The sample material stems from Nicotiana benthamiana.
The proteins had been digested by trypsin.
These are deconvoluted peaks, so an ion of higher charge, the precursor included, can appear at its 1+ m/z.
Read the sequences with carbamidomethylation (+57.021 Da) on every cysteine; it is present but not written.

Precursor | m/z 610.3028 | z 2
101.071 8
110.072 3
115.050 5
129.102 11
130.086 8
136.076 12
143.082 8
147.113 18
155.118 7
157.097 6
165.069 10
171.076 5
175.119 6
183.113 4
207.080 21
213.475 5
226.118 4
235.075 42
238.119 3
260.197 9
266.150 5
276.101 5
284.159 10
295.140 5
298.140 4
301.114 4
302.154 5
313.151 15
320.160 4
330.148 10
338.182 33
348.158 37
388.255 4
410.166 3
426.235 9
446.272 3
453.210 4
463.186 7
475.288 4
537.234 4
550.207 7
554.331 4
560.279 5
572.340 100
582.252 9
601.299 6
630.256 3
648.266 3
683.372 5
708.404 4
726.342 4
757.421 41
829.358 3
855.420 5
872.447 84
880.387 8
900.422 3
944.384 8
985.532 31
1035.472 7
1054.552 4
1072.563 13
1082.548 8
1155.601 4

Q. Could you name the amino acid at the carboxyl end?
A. Lysine, K.

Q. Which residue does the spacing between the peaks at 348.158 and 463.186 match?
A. The separation is 115.028, consistent with aspartate (D) at residue mass 115.027.

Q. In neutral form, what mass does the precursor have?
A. With 1.00728 as the proton mass, (m/z − 1.00728) × 2 = 1218.591 Da.

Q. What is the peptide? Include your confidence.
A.
* M[Oxidation]SIDGQPSQIK - 99%

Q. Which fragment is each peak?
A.
147.113  y1
260.197  y2
388.255  y3
475.288  y4
572.340  y5
757.421  y7
872.447  y8
985.532  y9
1072.563  y10
235.075  b2
348.158  b3
463.186  b4
648.266  b6
129.102  y1-H2O
130.086  y1-NH3
554.331  y5-H2O
683.372  y6-NH3
855.420  y8-NH3
1054.552  y10-H2O
171.076  b2-CH4SO
284.159  b3-CH4SO
330.148  b3-H2O
630.256  b6-H2O
207.080  a2
320.160  a3
601.299  precursor-H2O++
226.118  int(QP)
295.140  int(QPS-H2O)
301.114  int(DGQ)
313.151  int(QPS)
426.235  int(PSQI)
101.071  Imm-Q

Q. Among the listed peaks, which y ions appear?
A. y1, y2, y3, y4, y5, y7, y8, y9 and y10.

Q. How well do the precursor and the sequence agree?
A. Theoretical m/z 610.3030; mass error -0.3 ppm.

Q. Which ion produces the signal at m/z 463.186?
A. m/z 463.186: b4, the first 4 residues (MSID), charge 1+.